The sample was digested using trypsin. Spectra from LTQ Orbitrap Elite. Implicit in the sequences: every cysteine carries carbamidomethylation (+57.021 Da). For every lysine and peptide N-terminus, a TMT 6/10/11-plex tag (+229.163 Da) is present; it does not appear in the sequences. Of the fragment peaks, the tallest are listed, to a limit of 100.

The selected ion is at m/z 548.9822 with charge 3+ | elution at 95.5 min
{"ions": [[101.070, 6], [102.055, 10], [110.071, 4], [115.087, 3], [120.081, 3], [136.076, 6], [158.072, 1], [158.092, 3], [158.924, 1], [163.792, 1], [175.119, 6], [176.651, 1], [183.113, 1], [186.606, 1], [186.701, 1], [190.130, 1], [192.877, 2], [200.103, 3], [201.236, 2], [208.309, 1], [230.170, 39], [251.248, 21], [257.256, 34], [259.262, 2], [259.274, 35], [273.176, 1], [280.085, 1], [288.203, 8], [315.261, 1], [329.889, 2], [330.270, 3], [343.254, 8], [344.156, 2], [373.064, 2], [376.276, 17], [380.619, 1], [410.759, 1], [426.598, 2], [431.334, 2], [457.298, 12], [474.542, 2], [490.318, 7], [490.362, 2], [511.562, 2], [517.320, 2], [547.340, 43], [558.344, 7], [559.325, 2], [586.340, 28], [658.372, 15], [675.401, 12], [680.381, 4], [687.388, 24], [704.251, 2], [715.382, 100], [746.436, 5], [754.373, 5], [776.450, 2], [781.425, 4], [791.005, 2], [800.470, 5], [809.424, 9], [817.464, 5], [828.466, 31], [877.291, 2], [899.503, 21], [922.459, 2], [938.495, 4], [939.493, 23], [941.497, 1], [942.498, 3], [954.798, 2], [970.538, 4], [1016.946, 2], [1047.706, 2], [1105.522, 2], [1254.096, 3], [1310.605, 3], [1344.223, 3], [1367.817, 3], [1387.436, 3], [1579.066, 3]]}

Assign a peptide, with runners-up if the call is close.
LNEEIAAQGNK (prob. 0.99)

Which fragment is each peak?
376.276  y1
490.318  y2
547.340  y3
675.401  y4
746.436  y5
343.254  b1
457.298  b2
586.340  b3
715.382  b4
828.466  b5
899.503  b6
970.538  b7
658.372  y4-NH3
315.261  a1
558.344  a3
687.388  a4
800.470  a5
200.103  internal AQ
101.070  immonium Q
102.055  immonium E
230.170  whole tag

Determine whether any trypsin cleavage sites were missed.
It has none.

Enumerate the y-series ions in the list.
y1, y2, y3, y4 and y5.

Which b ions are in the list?
b1, b2, b3, b4, b5, b6 and b7.